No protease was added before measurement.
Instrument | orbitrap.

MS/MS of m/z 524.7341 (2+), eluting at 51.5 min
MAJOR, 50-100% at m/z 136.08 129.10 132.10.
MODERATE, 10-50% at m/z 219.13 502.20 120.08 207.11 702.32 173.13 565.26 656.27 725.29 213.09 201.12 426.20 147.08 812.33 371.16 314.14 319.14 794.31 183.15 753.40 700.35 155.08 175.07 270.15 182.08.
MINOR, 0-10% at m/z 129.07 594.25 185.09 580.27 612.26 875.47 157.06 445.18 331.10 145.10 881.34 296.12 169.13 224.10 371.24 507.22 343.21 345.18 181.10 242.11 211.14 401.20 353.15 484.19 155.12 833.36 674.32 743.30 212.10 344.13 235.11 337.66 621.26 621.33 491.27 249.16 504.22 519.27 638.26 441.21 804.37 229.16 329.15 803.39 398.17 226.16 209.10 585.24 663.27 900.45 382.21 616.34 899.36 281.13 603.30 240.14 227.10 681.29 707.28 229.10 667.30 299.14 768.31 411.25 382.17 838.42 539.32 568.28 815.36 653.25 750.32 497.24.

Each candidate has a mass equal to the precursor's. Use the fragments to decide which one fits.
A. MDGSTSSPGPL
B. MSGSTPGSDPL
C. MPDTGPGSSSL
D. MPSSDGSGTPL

C
Counting the matched b and y ions gives 2 for A, 2 for B, 8 for C and 3 for D.

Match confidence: 99%
What each peak is:
- 132.10: y1
- 219.13: y2
- 502.20: b5
- 656.27: b7
- 725.29: b8-H2O
- 201.12: y2-H2O
- 812.33: b9-H2O
- 371.16: internal PDTG
- 314.14: internal PDT
- 445.18: b4
- 296.12: internal PDT-H2O
- 224.10: internal PGS-H2O
- 242.11: internal PGS
- 484.19: b5-H2O
- 743.30: b8
- 212.10: internal GPG
- 344.13: b3
- 638.26: b7-H2O
- 329.15: internal PGSS
- 899.36: b10-H2O
- 229.10: b2
- 299.14: internal GPGS